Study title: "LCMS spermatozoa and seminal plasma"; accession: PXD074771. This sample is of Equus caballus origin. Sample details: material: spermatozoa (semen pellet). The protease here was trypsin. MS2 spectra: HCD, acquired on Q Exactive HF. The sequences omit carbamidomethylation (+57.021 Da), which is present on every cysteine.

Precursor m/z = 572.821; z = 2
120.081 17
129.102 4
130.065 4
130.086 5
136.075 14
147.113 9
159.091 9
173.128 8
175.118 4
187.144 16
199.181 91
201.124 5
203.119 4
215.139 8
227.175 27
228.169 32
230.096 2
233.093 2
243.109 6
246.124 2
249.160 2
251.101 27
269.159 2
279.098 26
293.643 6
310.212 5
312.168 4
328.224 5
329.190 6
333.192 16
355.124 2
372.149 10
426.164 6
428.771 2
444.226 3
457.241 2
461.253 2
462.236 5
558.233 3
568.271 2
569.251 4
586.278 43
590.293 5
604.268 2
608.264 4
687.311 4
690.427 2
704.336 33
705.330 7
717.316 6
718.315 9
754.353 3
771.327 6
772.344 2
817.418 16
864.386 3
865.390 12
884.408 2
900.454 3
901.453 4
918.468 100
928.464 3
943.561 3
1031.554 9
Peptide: LITINQEWK (confidence 0.99)
Modified residues: none; Monoisotopic mass: 1143.6288 Da; Observed mass: 1143.627 Da; Order taken from the database: none
Peak labels: y1 (147.11), y2 (333.19), y3 (462.24), y4 (590.29), y5 (704.34), y6 (817.42), y7 (918.47), y8 (1031.55), b2 (227.18), b3 (328.22), y1-H2O (129.10), y1-NH3 (130.09), y3-H2O (444.23), y5-NH3 (687.31), y7-H2O (900.45), b3-H2O (310.21), a2 (199.18), internal IT-CO (187.14), internal IT (215.14), internal NQ (243.11), internal NQE (372.15), internal TINQ (457.24), internal NQEW (558.23), Imm-W (159.09)